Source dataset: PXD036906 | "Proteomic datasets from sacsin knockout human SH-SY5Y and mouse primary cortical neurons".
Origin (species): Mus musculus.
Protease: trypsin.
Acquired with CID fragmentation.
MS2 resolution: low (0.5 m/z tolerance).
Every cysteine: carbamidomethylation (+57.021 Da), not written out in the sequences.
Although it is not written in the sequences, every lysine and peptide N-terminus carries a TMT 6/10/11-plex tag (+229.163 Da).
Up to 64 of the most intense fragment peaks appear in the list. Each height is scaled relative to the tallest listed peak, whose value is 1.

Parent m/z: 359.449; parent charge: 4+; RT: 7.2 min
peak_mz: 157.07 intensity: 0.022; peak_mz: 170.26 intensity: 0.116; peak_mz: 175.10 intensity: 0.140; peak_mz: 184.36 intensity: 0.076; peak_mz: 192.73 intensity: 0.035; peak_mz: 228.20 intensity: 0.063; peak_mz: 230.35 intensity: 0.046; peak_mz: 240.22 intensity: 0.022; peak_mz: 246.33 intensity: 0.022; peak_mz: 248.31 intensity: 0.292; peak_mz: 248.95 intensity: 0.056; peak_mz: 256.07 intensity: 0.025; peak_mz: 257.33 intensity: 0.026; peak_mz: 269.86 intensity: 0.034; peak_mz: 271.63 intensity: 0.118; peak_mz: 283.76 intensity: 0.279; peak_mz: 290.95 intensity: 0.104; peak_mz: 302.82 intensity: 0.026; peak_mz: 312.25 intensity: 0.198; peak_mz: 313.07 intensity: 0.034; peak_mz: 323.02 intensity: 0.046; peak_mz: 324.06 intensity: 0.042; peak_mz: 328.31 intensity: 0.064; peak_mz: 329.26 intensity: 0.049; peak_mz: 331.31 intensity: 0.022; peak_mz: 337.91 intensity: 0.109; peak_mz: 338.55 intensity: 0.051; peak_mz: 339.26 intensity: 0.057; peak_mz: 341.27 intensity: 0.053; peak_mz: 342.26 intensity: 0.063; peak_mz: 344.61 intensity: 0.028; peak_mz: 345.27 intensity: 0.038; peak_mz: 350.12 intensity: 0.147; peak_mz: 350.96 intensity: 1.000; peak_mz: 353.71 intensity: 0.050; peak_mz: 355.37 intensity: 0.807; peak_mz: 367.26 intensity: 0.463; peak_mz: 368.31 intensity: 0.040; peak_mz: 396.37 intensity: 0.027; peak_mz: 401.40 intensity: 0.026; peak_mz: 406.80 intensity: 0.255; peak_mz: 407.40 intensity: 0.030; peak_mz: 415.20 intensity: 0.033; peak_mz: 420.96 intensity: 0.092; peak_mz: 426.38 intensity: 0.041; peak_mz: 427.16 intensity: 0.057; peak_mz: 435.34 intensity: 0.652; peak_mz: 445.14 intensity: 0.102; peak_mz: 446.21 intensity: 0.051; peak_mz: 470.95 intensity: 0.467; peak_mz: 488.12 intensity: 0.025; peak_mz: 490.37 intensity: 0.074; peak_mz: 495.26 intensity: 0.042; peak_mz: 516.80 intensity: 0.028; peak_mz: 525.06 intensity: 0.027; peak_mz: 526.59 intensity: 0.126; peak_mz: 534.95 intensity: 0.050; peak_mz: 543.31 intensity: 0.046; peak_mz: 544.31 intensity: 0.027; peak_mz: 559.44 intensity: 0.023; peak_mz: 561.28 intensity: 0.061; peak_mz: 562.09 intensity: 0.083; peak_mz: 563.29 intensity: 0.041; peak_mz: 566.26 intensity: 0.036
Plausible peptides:
- HQAGPATRPDR | near certain
Mods: only the fixed ones; Chemical formula: C57[13C]4H100N21[15N]O18; Explained intensity: 42%; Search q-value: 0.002; Precursor neutral mass: 1433.767 Da; Stretches of unproven order: P5-T7, R8-D10
Ions assigned: 435.34 (y8++) | 470.95 (y9++) | 367.26 (b1) | 248.31 (b2++) | 283.76 (b3++) | 406.80 (y7++) | 312.25 (b4++) | 175.10 (y1) | 271.63 (y7+++) | 420.96 (b10+++) | 543.31 (y4) | 495.26 (b2) | 368.31 (b1 isotope) | 566.26 (b3)